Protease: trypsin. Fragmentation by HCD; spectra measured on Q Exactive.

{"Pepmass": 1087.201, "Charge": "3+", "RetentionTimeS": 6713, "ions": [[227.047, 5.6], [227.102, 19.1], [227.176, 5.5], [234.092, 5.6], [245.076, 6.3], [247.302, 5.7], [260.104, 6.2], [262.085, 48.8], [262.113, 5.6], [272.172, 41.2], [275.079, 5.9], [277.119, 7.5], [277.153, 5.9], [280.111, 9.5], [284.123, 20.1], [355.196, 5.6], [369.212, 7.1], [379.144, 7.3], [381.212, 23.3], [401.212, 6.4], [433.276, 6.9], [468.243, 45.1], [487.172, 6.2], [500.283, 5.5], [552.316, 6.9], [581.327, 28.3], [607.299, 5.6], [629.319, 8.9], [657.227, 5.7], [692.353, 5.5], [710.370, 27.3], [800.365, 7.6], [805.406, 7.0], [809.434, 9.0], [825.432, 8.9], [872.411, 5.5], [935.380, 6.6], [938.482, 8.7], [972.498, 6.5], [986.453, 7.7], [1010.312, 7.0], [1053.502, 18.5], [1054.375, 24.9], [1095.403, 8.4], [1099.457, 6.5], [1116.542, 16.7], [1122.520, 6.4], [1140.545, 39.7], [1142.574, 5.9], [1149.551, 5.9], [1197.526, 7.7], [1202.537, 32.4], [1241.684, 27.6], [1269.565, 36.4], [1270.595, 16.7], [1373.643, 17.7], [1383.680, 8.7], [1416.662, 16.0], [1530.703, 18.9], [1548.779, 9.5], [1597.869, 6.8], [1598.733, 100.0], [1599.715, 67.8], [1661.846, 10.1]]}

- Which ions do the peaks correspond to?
  272.172,y2
284.123,internal-PEG
401.212,y3
500.283,y4
552.316,b4
607.299,b10++
629.319,y5
692.353,b12-H2O++
825.432,b6
872.411,y7
972.498,b7
986.453,y8
1116.542,b9
1202.537,y10
1383.680,b12-H2O
1548.779,b13
1598.733,y14
1661.846,b14

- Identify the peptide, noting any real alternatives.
  KFYLC(cam)LFSGPSTFIPEGLSENQDEVEPR - 0.90

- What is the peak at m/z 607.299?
  Identity of m/z 607.299: b10++ - the first 10 residues (KFYLCLFSGP), charge 2+.